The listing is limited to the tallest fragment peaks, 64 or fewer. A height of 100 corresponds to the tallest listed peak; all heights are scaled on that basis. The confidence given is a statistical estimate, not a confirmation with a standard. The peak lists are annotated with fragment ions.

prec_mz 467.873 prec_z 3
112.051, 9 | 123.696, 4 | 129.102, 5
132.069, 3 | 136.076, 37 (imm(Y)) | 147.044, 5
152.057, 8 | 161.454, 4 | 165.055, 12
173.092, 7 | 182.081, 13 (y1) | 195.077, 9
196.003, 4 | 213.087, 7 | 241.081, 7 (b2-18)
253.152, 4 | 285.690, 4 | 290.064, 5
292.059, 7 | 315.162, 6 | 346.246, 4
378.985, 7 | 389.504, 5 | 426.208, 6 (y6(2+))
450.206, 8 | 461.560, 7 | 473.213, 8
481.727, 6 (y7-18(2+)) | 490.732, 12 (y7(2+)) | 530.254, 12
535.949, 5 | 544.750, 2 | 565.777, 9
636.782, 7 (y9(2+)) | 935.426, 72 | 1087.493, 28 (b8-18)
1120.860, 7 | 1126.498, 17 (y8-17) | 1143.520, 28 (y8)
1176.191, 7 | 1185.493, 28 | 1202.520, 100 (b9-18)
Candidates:
* EEYERRNQDY | 0.99
Modifications: none; Molecular formula: C58H84N18O23; Protein match: Type II inositol 1,4,5-trisphosphate 5-phosphatase (INPP5B, P32019); Protein positions: 486-495; Species: Homo sapiens; Residues the ladder does not order: R5-D9

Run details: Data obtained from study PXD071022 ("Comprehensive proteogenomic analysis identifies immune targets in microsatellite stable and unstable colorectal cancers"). Sample species: Homo sapiens. Digestion: none; peptides measured without protease treatment. The mass spectrometer was Orbitrap Ascend.